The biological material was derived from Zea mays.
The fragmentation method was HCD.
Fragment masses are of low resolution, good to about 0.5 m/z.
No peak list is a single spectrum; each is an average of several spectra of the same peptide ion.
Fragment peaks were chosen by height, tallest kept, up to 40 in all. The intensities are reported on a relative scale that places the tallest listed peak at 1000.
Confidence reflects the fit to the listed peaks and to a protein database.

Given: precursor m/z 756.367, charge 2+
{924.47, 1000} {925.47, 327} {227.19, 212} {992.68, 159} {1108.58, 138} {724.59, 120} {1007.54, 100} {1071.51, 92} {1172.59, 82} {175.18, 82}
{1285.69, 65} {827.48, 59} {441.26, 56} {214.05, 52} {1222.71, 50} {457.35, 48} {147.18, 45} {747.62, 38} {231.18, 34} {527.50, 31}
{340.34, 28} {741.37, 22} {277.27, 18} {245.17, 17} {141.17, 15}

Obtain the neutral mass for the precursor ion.
It is 1510.719 Da, since (m/z − 1.00728) × 2 gives that value.

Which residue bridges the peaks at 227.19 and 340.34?
Delta = 113.15; match: leucine or isoleucine (L/I) (residue mass 113.08).

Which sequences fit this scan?
LILTM(ox)PSSMSMER [0.99]

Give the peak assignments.
175.18 (y1), 227.19 (b2), 340.34 (b3), 441.26 (b4), 527.50 (y9-H2O^2+), 747.62 (p-H2O^2+), 827.48 (y7), 924.47 (y8), 925.47 (y8 iso1), 1071.51 (y9), 1172.59 (y10), 1285.69 (y11)

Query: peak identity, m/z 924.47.
m/z 924.47 is assigned as y8, that is, the last 8 residues (PSSMSMER), charge 1+.

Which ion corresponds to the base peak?
It is y8 at m/z 924.47: the last 8 residues (PSSMSMER), charge 1+.